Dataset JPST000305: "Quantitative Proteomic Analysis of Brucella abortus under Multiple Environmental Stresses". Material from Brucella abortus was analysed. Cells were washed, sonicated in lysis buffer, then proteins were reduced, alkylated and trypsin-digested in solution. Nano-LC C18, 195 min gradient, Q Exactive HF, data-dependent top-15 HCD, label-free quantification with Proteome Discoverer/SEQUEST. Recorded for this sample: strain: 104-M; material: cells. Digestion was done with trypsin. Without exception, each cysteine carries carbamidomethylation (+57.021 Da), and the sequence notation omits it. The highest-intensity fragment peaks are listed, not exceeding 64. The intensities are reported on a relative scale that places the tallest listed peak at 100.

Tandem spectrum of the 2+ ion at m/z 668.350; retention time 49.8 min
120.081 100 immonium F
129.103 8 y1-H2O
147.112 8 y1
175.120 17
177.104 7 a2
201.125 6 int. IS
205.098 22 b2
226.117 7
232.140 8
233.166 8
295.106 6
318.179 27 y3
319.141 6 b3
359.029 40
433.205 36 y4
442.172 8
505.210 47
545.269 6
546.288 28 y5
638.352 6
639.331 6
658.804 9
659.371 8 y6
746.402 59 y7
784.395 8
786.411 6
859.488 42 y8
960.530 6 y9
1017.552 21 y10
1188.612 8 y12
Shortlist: {"FGNGTISLIDGNK": "99%"}
Modifications: none
Theoretical neutral mass: 1334.6830 Da
From protein: DNA 3'-5' helicase (BruAb1_1408, Q57C96)
Measured neutral mass: 1334.685 Da
Residues the ladder does not order: G11-N12